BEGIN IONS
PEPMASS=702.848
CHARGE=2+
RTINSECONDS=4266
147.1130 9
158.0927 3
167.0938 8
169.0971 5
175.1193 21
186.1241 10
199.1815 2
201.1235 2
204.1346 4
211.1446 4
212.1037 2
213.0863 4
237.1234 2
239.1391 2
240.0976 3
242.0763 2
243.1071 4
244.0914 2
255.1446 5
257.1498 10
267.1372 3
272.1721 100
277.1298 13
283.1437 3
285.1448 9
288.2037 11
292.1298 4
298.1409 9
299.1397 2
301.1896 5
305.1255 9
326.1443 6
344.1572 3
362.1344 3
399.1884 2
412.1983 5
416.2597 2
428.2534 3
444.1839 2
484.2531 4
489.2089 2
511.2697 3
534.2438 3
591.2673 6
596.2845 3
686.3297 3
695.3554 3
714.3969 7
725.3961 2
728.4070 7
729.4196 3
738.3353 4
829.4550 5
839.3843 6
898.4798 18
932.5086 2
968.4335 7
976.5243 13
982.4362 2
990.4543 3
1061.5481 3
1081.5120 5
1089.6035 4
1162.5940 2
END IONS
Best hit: GGQTYPSPWQVGK (90%)
Elemental formula: C64H93N17O19
Backbone bonds with an ion: 6 of 12
Measured neutral mass: 1403.681 Da
Order taken from the database: G1-Q3, P6-S7, P8-V11
What each peak is: 147.1130 y1 | 204.1346 y2 | 714.3969 y6 | 898.4798 y8 | 1061.5481 y9 | 1162.5940 y10 | 243.1071 b3 | 344.1572 b4 | 186.1241 y2-H2O | 326.1443 b4-H2O | 489.2089 b5-H2O

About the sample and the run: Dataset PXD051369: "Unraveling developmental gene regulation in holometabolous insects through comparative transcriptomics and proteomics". Organism of origin: Bombyx mori. The sample: material: whole animal; time: egg, freshly laid (white); stage: egg. Digest: trypsin. Mass spectrometer Orbitrap Exploris 480, fragmentation HCD.